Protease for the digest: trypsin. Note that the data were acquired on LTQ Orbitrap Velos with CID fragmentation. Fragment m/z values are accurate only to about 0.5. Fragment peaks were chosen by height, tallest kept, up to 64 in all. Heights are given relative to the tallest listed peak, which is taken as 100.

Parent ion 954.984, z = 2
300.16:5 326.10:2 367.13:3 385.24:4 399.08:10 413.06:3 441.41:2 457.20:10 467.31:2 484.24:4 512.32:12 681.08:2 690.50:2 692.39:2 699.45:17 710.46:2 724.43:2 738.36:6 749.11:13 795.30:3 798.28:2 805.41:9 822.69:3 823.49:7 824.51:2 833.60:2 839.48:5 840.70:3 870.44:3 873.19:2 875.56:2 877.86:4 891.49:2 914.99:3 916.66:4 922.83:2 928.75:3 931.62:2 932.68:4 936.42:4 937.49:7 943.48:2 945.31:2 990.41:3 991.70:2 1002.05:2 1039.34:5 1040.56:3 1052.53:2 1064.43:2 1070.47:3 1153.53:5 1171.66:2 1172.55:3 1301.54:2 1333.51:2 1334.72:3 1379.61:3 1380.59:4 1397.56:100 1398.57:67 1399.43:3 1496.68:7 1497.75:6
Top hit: LDAIVPFNSLTSEDM(+15.99)LK (confident, 99%)
Explained intensity: 65%
Bond coverage: 6 of 16
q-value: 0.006
Peaks accounted for: b3 (300.16), a4 (385.24), a5 (484.24), b5 (512.32), y12 2+ (699.45), y13 2+ (749.11), y14 2+ (805.41), y7 (839.48), b8 (870.44), b10-H2O (1052.53), b10 (1070.47), b11 (1171.66), y12-H2O (1379.61), y12-NH3 (1380.59), y12 (1397.56), y12 isotope (1398.57), y13 (1496.68), y13 isotope (1497.75)